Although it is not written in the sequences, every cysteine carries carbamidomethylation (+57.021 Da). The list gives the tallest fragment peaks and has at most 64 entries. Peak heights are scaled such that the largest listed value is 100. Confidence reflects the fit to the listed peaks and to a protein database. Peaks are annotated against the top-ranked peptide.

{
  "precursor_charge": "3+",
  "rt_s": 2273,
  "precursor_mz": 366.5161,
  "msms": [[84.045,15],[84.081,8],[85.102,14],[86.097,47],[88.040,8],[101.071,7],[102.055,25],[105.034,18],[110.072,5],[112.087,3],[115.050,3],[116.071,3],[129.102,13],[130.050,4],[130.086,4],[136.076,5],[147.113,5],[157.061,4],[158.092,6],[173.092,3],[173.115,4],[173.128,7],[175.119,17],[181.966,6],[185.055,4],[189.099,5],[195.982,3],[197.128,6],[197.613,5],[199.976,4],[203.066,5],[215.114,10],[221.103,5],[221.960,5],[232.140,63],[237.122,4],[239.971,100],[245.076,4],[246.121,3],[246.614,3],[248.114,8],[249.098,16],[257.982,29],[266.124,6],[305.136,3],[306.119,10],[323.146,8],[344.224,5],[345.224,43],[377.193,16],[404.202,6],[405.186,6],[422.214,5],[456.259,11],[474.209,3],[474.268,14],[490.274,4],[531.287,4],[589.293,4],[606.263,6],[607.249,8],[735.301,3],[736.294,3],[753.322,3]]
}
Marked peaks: {"175.119": "y1", "232.140": "y2", "345.224": "y3", "173.115": "y3++", "474.268": "y4", "589.293": "y5", "266.124": "b2", "323.146": "b3", "422.214": "b4", "753.322": "b7", "158.092": "y1-NH3", "215.114": "y2-NH3", "456.259": "y4-H2O", "248.114": "b2-H2O", "249.098": "b2-NH3", "305.136": "b3-H2O", "306.119": "b3-NH3", "404.202": "b4-H2O", "405.186": "b4-NH3", "246.121": "b5-H2O++", "246.614": "b5-NH3++", "606.263": "b6-H2O", "607.249": "b6-NH3", "735.301": "b7-H2O", "736.294": "b7-NH3", "101.071": "a1", "185.055": "internal SD-H2O", "203.066": "internal SD", "245.076": "internal DE", "84.045": "E-H2O immonium", "86.097": "L/I immonium", "88.040": "D immonium", "102.055": "E immonium", "110.072": "H immonium", "112.087": "R-NH3 immonium"}
Candidate: QHGVSDELGR
Reliability: secure
Modifications: none
Formula: C44H72N16O17
Error: +0.3 ppm
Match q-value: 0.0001
Precursor neutral mass: 1096.526 Da
Residues whose order the peaks leave open: Q1-H2

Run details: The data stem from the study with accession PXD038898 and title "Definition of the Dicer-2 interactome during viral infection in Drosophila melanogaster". The sample comes from Drosophila melanogaster. Conditions of this sample: material: whole adult flies; extract: anti-GFP immunoprecipitate. Proteins were subjected to digestion with trypsin. The data come from Q Exactive.